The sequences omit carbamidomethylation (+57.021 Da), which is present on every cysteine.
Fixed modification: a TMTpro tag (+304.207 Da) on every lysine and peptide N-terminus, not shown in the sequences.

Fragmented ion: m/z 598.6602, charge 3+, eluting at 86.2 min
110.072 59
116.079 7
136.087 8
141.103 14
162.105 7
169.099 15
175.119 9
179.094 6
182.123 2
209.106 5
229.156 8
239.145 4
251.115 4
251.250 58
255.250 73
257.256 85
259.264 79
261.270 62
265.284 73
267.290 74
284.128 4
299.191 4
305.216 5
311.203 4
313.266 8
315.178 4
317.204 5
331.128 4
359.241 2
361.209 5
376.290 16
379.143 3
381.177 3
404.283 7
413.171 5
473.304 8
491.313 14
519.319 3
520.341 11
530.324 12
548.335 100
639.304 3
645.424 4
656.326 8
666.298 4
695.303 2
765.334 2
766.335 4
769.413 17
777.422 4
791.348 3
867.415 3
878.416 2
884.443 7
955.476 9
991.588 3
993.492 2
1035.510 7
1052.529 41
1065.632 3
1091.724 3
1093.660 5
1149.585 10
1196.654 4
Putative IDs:
1. VSGPPPADLCHALR (confident, 99%)
Modified residues: only the fixed ones | Formula: C72[13C]7H129N21[15N]2O22S | Monoisotopic mass: 1792.9579 Da | Explained intensity: 34% | Bonds covered: 11 of 13 | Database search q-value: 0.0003 | Neutral mass: 1792.959 Da | Stretches of unproven order: C10-H11, A12-L13
Peak labels: 110.072: imm H, 175.119: y1, 305.216: tag ion, 359.241: y3, 376.290: a1, 381.177: int PPAD, 404.283: b1, 473.304: b2-H2O, 491.313: b2, 520.341: a3, 530.324: b3-H2O, 548.335: b3, 639.304: y5-NH3, 656.326: y5, 769.413: y6, 867.415: y7-NH3, 884.443: y7, 955.476: y8, 1035.510: y9-NH3, 1052.529: y9, 1149.585: y10

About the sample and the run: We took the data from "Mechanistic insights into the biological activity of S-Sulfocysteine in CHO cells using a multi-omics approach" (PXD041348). Source species: Cricetulus griseus. Recorded for this sample: run type: fraction series; strain: CHO-K1 GS; material: cells; extract: tryptic peptides, high pH reversed-phase fraction; fraction: fraction 3. The proteins were cleaved with trypsin. Acquisition instrument: timsTOF Pro.